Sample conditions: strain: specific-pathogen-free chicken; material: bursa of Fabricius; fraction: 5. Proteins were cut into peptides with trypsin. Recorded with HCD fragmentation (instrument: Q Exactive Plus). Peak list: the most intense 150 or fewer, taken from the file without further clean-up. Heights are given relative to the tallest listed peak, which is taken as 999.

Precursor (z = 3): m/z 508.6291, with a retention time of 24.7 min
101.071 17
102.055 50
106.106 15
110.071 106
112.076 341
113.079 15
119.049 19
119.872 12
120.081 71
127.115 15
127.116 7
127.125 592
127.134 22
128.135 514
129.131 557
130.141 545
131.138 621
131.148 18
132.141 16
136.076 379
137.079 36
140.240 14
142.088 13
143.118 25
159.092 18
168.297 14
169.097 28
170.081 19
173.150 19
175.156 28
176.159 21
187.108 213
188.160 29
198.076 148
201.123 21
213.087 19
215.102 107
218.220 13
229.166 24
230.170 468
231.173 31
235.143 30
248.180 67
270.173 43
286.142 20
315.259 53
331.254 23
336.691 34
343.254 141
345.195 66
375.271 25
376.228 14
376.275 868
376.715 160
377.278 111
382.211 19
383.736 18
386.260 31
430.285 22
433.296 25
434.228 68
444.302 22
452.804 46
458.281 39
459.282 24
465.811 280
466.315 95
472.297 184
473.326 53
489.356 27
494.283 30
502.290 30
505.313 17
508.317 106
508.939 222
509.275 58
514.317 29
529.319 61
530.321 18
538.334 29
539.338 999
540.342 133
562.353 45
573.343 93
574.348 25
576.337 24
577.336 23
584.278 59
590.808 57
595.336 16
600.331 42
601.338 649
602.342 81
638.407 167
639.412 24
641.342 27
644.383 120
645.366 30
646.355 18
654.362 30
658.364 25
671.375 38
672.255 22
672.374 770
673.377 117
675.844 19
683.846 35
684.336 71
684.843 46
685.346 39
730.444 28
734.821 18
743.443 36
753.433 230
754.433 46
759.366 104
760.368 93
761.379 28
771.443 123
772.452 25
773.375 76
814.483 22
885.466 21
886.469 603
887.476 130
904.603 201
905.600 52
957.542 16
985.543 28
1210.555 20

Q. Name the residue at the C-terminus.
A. Lysine (K).

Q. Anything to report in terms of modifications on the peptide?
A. Yes: a TMT 6/10/11-plex tag on the N-terminus and a TMT 6/10/11-plex tag on K9.

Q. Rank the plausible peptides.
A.
1. [TMT6plex]-LEEAVDVYK[TMT6plex] (99%)

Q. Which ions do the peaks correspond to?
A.
539.34 → y(2)+
376.28 → y(1)+
672.37 → b(4)+
601.34 → b(3)+
131.14 → reporter
886.47 → b(6)+
127.13 → reporter
129.13 → reporter
130.14 → reporter
128.14 → reporter
230.17 → tag ion
136.08 → immonium Y
753.43 → y(4)+
187.11 → int. VD-CO
472.30 → b(2)+
638.41 → y(3)+
343.25 → b(1)+
540.34 → y(2)+ iso1
887.48 → b(6)+ iso1
771.44 → b(5)+
644.38 → a(4)+
673.38 → b(4)+ iso1
377.28 → y(1)+ iso1
215.10 → int. VD
573.34 → a(3)+
602.34 → b(3)+ iso1
315.26 → a(1)+
102.06 → immonium E
754.43 → y(4)+ iso1
270.17 → y(2)++
137.08 → immonium Y iso1
231.17 → tag ion iso1
654.36 → b(4)-H2O+
985.54 → b(7)+
574.35 → a(3)+ iso1
772.45 → b(5)+ iso1
639.41 → y(3)+ iso1
444.30 → a(2)+
127.13 → reporter
131.15 → reporter
957.54 → a(7)+
132.14 → reporter iso1